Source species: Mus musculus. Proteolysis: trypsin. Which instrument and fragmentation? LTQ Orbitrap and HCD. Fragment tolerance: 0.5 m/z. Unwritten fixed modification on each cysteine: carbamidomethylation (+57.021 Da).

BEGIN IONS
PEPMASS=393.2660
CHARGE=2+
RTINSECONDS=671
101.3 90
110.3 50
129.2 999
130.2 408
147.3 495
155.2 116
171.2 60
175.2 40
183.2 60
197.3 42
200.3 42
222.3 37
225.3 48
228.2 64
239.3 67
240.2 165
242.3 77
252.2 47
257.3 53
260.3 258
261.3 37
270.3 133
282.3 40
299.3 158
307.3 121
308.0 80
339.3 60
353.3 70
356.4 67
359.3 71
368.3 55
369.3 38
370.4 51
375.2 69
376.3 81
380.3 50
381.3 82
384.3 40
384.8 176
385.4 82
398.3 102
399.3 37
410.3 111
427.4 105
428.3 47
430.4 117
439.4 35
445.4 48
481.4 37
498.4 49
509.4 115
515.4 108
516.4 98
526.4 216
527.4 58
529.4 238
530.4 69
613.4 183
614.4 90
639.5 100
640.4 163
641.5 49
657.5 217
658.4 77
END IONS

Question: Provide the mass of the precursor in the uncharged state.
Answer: 784.517 Da, from (m/z − 1.00728) × 2.

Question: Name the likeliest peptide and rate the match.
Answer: KQVAVLK (confidence 0.99)

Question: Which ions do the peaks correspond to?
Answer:
129.2  y1-18
147.3  y1
260.3  y2
529.4  y5
657.5  y6
526.4  b5
240.2  b2-17
640.4  y6-17
430.4  y4
509.4  b5-17
410.3  b4-17
427.4  b4
639.5  b6
658.4  y6 isotope
242.3  y2-18
359.3  y3
530.4  y5 isotope
239.3  b2-18
356.4  b3
339.3  b3-17
527.4  b5 isotope
257.3  b2
641.5  y6-17 isotope
498.4  a5